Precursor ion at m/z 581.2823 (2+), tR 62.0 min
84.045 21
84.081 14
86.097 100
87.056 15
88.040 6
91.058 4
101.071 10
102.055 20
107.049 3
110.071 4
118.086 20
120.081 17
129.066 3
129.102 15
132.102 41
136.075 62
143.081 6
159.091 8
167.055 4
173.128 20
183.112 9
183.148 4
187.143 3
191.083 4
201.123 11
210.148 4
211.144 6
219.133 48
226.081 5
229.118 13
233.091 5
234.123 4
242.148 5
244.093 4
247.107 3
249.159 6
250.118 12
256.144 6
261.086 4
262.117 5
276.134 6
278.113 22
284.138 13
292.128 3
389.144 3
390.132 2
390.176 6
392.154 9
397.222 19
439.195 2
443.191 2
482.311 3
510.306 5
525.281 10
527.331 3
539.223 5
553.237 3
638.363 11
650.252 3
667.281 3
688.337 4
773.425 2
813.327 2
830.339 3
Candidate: NYNFQYISL
Probability correct: 99%
PTMs: none
Chemical formula: C55H76N12O16
Calculated monoisotopic mass: 1160.5502 Da
Precursor error: -0.2 ppm
Backbone bonds with an ion: 7 of 8
Measured neutral mass: 1160.550 Da
Order not fixed by the main ion series: N1-Y2
Annotated peaks:
84.045 21 imm(Q-NH3)
84.081 14 ?
86.097 100 imm(L/I)
87.056 15 a1
88.040 6 ?
91.058 4 ?
101.071 10 imm(Q)
102.055 20 ?
107.049 3 ?
110.071 4 ?
118.086 20 ?
120.081 17 imm(F)
129.066 3 ?
129.102 15 ?
132.102 41 y1
136.075 62 imm(Y)
143.081 6 ?
159.091 8 ?
167.055 4 ?
173.128 20 ?
183.112 9 ?
183.148 4 ?
187.143 3 ?
191.083 4 ?
201.123 11 y2-H2O
210.148 4 ?
211.144 6 ?
219.133 48 y2
226.081 5 ?
229.118 13 ?
233.091 5 ?
234.123 4 int. NF-CO
242.148 5 ?
244.093 4 ?
247.107 3 ?
249.159 6 ?
250.118 12 a2
256.144 6 ?
261.086 4 b2-NH3
262.117 5 int. NF
276.134 6 int. FQ
278.113 22 b2
284.138 13 ?
292.128 3 int. QY
389.144 3 ?
390.132 2 ?
390.176 6 int. NFQ
392.154 9 b3
397.222 19 ?
439.195 2 int. FQY
443.191 2 ?
482.311 3 ?
510.306 5 ?
525.281 10 ?
527.331 3 ?
539.223 5 b4
553.237 3 int. YNFQ
638.363 11 ?
650.252 3 b5-NH3
667.281 3 b5
688.337 4 ?
773.425 2 ?
813.327 2 ?
830.339 3 b6

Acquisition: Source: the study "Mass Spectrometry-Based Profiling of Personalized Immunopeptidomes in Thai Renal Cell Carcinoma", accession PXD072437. Sample organism: Homo sapiens. Experimental condition: material: kidney tumour tissue; clinical group: renal cell carcinoma; extract: HLA class I immunopeptides (W6/32 immunoprecipitation); fraction: 7. Digestion: none; peptides measured without protease treatment. The instrument used was Q Exactive HF.